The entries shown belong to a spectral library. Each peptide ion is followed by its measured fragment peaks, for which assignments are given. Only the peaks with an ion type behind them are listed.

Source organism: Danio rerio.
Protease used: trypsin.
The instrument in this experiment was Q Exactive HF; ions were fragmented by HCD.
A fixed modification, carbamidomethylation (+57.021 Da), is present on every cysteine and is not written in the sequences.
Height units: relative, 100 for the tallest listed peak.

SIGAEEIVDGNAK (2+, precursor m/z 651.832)
	129.103 | 86 = y1-18
	130.087 | 19 = y1-17
	147.113 | 42 = y1
	173.129 | 100 = a2
	201.124 | 56 = b2
	258.145 | 35 = b3
	371.204 | 23 = y4-18
	389.213 | 20 = y4
	504.240 | 54 = y5
	603.307 | 39 = y6
	716.386 | 24 = y7
	845.440 | 19 = y8
	974.466 | 31 = y9
	1102.540 | 59 = y11
Certainty: very strong

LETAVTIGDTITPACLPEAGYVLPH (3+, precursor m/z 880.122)
	110.072 | 11 = imm(H)
	133.044 | 10 = imm(C(cam))
	156.077 | 21 = y1
	227.104 | 12 = int PE
	235.120 | 12 = y2-18
	243.135 | 11 = b2
	253.130 | 58 = y2
	298.141 | 13 = int PEA
	329.129 | 28 = int PAC
	366.216 | 15 = y3
	442.215 | 11 = int PACL
	491.753 | 23 = y9^2
	597.327 | 13 = b6-18
	615.330 | 10 = b6
	617.295 | 25 = int PEAGYV
	685.367 | 15 = y6
	710.412 | 23 = b7-18
	712.354 | 16 = y13^2
	728.423 | 12 = b7
	756.403 | 15 = y7
	982.502 | 100 = y9
	1095.583 | 11 = y10
	1096.583 | 12 = b11-18
	1197.635 | 14 = b12-18
	1215.646 | 12 = b12
	1423.704 | 23 = y13
Certainty: very strong

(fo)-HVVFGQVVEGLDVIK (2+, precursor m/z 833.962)
	110.072 | 17 = imm(H)
	120.082 | 11 = imm(F)
	129.102 | 13 = y1-18
	147.113 | 14 = y1
	166.061 | 54 = b1
	237.135 | 20 = a2
	260.197 | 7 = y2
	265.130 | 100 = b2
	336.203 | 9 = a3
	346.187 | 8 = b3-18
	359.266 | 5 = y3
	364.198 | 55 = b3
	511.268 | 9 = b4
	644.401 | 12 = y6
	696.347 | 8 = b6
	773.440 | 10 = y7
	795.419 | 9 = b7
	872.516 | 14 = y8
	971.578 | 11 = y9
	1156.660 | 33 = y11
	1303.730 | 34 = y12
	1308.672 | 5 = b12
	1402.796 | 19 = y13
Certainty: strong